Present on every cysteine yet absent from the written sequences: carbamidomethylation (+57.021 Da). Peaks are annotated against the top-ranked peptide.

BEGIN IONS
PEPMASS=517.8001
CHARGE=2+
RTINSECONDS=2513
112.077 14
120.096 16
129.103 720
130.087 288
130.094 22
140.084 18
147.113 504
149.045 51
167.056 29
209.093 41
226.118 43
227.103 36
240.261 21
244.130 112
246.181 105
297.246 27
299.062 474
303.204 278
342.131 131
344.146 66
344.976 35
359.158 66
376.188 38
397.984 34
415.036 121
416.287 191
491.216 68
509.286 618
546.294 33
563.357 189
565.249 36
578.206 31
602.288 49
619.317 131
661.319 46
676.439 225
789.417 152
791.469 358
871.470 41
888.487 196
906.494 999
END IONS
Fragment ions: 147.113: y_1 | 246.181: y_2 | 303.204: y_3 | 416.287: y_4 | 563.357: y_5 | 676.439: y_6 | 791.469: y_7 | 906.494: y_8 | 244.130: b_2 | 359.158: b_3 | 619.317: b_5 | 789.417: b_7 | 888.487: b_8 | 129.103: y_1-H2O | 130.087: y_1-NH3 | 226.118: b_2-H2O | 227.103: b_2-NH3 | 342.131: b_3-NH3 | 602.288: b_5-NH3 | 871.470: b_8-NH3 | 509.286: p-NH3²⁺ | 344.146: int. DDL | 376.188: int. DLF | 491.216: int. DDLF
What it could be:
1) KDDLFLGVK - 99%
Molecular formula: C48H79N11O14; Theoretical neutral mass: 1033.5808 Da; Error: +4.7 ppm; Share of listed intensity explained: 84%; Cleavages seen: 8 of 8; Neutral mass: 1033.586 Da; Order taken from the database: none

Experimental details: Species: Homo sapiens. These are HCD spectra.